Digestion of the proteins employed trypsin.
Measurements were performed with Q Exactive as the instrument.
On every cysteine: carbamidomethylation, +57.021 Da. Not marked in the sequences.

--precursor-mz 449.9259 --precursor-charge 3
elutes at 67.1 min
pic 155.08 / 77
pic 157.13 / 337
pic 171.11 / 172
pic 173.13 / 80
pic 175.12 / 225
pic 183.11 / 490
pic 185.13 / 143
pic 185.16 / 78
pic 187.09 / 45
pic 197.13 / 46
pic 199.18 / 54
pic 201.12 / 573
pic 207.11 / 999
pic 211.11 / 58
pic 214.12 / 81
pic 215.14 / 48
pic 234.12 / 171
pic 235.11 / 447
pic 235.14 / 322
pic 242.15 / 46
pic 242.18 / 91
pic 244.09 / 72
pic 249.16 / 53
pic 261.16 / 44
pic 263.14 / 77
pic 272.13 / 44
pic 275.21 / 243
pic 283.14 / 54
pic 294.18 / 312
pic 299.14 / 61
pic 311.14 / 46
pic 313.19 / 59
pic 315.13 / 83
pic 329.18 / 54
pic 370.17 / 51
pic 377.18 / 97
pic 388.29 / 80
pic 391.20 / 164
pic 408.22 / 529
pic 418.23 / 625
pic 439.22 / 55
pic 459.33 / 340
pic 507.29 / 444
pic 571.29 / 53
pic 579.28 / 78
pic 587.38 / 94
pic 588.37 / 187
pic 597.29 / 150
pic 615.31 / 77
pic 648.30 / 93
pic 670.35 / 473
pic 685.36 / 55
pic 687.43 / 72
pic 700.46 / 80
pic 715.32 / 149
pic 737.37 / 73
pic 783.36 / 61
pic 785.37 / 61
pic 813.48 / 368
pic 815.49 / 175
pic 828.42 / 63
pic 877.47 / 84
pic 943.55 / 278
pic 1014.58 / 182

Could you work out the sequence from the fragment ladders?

Taking the precursor at m/z 449.9259 with its charge of 3+, we get a neutral mass of 1346.756 Da.

We read the y series from the C-terminus, starting from water plus a proton (19.018):
y2 275.21: +256.19 = perhaps K + K
y3 388.29: +113.08 = L/I
y4 459.33: +71.04 = A
y5 587.38: +128.05 = Q
y6 700.46: +113.08 = L/I
y7 815.49: +115.03 = D
y(n) 943.55: +128.06 = a mass that would fit Q, or A + G
y(n) 1014.58: +71.03 = A
From the last y ion up to MH+: 333.18 = a gap, left open

Start at 1.007 (a proton) and follow the b series from the N-terminus:
b2 235.11: +234.10 = a mass that would fit A + Y, or F + S, or H + P
b(n) 648.30: +413.19 = a gap, left open

Given the precursor mass, the b ion at 235.11 and the y ion at 1014.58 break bonds that are 99.08 apart: V

Combined: [gap 234.10]VA[gap 128.06]DLQAL[gap 256.19]. These steps give only the mass of each gap. L is written for L/I.

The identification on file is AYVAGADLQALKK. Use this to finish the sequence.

AY weighs 234.100, for the gap of 234.10.
GA weighs 128.059, for the gap of 128.06.
KK weighs 256.190, for the gap of 256.19.
Peptide mass: 1346.756 Da (calculated).

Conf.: 0.99
Annotation: 207.11 a2, 235.11 b2, 244.09 internal-GAD, 275.21 y2, 315.13 internal-AGAD, 388.29 y3, 391.20 internal-YVAG, 459.33 y4, 587.38 y5, 648.30 b7, 700.46 y6, 815.49 y7, 943.55 y9, 1014.58 y10